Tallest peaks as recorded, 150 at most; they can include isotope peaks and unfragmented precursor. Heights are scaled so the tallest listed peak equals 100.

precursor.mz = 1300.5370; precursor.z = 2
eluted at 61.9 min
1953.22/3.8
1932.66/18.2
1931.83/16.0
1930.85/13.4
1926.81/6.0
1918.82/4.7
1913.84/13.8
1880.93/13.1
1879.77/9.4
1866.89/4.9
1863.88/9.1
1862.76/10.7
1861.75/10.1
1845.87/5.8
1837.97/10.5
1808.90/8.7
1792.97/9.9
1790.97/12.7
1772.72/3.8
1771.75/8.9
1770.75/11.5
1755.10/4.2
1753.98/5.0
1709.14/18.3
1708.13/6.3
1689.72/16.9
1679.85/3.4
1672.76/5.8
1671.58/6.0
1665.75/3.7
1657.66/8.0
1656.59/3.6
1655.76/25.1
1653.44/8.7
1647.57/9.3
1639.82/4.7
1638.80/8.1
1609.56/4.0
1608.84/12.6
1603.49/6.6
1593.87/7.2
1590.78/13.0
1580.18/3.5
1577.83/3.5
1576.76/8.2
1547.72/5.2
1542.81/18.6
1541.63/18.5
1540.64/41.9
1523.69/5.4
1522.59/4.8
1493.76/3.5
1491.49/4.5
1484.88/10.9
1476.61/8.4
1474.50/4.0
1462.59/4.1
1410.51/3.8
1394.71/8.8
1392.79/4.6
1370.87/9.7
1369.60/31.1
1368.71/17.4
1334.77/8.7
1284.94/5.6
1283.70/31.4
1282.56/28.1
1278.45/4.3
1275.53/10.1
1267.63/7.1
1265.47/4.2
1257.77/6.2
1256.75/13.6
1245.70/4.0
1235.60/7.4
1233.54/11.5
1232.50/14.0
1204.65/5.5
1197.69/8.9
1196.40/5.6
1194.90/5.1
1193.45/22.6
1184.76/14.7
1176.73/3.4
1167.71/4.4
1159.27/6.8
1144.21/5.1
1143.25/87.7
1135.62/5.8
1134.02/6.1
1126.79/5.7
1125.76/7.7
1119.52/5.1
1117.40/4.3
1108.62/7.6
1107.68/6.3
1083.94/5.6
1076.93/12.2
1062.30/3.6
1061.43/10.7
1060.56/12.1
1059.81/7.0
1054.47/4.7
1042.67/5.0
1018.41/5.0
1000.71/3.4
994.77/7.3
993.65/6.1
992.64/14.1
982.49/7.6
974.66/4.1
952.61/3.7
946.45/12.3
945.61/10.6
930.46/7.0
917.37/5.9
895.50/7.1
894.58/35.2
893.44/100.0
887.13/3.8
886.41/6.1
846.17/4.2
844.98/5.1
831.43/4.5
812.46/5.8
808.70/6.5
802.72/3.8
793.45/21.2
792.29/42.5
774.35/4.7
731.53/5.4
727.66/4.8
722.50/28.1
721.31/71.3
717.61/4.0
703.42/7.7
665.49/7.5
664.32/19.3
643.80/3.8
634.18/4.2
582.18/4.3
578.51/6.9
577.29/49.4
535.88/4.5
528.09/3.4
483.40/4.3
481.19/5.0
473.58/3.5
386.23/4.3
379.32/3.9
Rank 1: ITTPDAAC(+57.02)DDGDTC(+57.02)DVTAGSPTFGR
Confidence in the match: 0.99
Next best: none in contention
Formula: C104H162N30O44S2
Error: -8.0 ppm
Intensity explained: 48%
Bonds covered: 15 of 24
From protein: Lipoprotein (MXAN_7039, Q1CWS1)
Location: 677-701
Organism: Myxococcus xanthus
Measured neutral mass: 2599.059 Da
Order taken from the database: I1-T2, P4-A7, C14-V16, P21-T22, F23-R25
Assigned peaks:
379.32 y3 +FGR
577.29 y5 +PT
664.32 y6 +S
721.31 y7 +G
792.29 y8 +A
893.44 y9 +T
1267.63 y12 +C(+57.02)DV
1368.71 y13 +T
1540.64 y15 +GD
1655.76 y16 +D
1770.75 y17 +D
1930.85 y18 +C(+57.02)
1143.25 y22^2
1193.45 y23^2 +T
1117.40 b11
1232.50 b12 +D
1879.77 b18
703.42 y7-18
774.35 y8-18
1522.59 y15-18
1523.69 y15-17
1689.72 b16-18
1861.75 b18-18
1918.82 b19-18
917.37 a9
665.49 y6 M+1
722.50 y7 M+1
793.45 y8 M+1
894.58 y9 M+1
1233.54 b12 M+1
1541.63 y15 M+1
1656.59 y16 M+1
1771.75 y17 M+1
1862.76 b18-18 M+1
1880.93 b18 M+1
1931.83 y18 M+1

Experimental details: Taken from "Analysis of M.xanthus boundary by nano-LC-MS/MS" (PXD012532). The sample material stems from Myxococcus xanthus DK 1622. Proteomics of Myxococcus xanthus colony boundaries formed between wild-type DK1622 and the incompatible immunity mutant ΔMXAN_0049 on agar plates. Cells from the boundary zone are compared with cells from non-boundary interaction zones (DK1622 against DK1622 and ΔMXAN_0049 against ΔMXAN_0049), with three biological replicates each. Colony cells at interaction zone scraped from CTT agar, sonicated in PBS, reduced/alkylated, filter desalted, trypsin in-solution digest, ZipTip C18; nano-LC C18 (Reprosil) 120 min gradient, LTQ Orbitrap Velos Pro, DDA top10 CID. Conditions of this sample: strain: DK1622; material: colony cells from interaction zone; medium: CTT agar (1.5%); pairing: wild type with wild type (non-boundary); genotype: wild type. Enzyme used for proteolysis: trypsin. The instrument was LTQ Orbitrap Velos, and the fragmentation method was CID. Fragments were measured at unit resolution, so match them within 0.5 m/z.